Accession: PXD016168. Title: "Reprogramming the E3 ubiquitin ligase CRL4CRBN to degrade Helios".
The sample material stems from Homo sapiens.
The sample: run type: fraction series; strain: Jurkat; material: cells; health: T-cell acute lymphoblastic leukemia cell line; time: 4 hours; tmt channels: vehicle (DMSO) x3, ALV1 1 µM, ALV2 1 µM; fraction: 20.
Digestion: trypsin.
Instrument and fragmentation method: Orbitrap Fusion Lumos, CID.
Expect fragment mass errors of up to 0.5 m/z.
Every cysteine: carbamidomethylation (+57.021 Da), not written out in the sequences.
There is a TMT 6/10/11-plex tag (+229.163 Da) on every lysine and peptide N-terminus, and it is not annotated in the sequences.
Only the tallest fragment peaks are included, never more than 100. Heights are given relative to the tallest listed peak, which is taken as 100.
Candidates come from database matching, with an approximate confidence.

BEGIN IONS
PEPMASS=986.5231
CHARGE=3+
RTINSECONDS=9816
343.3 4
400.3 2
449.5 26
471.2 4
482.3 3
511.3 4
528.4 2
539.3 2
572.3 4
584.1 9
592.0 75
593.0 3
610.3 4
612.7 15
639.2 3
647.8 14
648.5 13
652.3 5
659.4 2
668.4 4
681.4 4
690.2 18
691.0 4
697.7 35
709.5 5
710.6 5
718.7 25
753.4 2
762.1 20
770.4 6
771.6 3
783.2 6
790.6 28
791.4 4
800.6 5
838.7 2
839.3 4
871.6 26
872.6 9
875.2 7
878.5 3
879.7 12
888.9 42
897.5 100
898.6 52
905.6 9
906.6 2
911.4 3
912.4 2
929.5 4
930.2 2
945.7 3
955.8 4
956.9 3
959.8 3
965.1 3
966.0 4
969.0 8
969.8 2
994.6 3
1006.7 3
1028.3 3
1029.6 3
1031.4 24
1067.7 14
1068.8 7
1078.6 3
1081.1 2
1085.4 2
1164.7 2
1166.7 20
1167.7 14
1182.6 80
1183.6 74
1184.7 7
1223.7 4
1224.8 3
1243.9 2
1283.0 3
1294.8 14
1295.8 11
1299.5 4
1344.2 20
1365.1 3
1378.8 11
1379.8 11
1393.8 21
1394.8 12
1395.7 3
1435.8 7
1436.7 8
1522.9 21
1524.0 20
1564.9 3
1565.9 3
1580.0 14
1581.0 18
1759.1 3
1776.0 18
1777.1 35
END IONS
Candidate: AVQGGGATPVVGAVQ[Deamidated]GPVPGMPPMTQAPR (confidence 90%)
Calculated monoisotopic mass: 2956.5466 Da; Mass error: +0.3 ppm; Matched intensity: 78%; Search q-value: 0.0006; Protein match: U1 small nuclear ribonucleoprotein A (SNRPA, P09012); Protein positions: 124-152; Taxon: Homo sapiens
Fragment ions: y_3 +APR at 343.3; y_5 +TQ at 572.3; y_7 +PM at 800.6; y_8 +P at 897.5; y_8(2+) at 449.5; y_11 +PGM at 1182.6; y_11(2+) at 592.0; y_13 +PV at 1378.8; y_13(2+) at 690.2; y_14 +G at 1435.8; y_14(2+) at 718.7; y_15 +Q[Deamidated] at 1564.9; b_2 +AV at 400.3; b_3 +Q at 528.4; b_7 at 770.4; b_8 +T at 871.6; b_10 +PV at 1067.7; b_11 +V at 1166.7; b_11(2+) at 584.1; b_12 +G at 1223.7; b_12(2+) at 612.7; b_13 +A at 1294.8; b_14 +V at 1393.8; b_14(2+) at 697.7; b_15 +Q[Deamidated] at 1522.9; b_15(2+) at 762.1; b_16 +G at 1580.0; b_16(2+) at 790.6; b_18 +PV at 1776.0; b_18(2+) at 888.9; b_21(2+) +PGM at 1031.4; y_11-H2O at 1164.7; b_3-NH3 at 511.3; b_18-H2O(2+) at 879.7; b_7 isotope at 771.6; b_8 isotope at 872.6; y_8 isotope at 898.6; b_10 isotope at 1068.8; b_11 isotope at 1167.7; y_11 isotope at 1183.6; b_12 isotope at 1224.8; b_13 isotope at 1295.8; y_13 isotope at 1379.8; b_14 isotope at 1394.8; y_14 isotope at 1436.7; b_15 isotope at 1524.0; y_15 isotope at 1565.9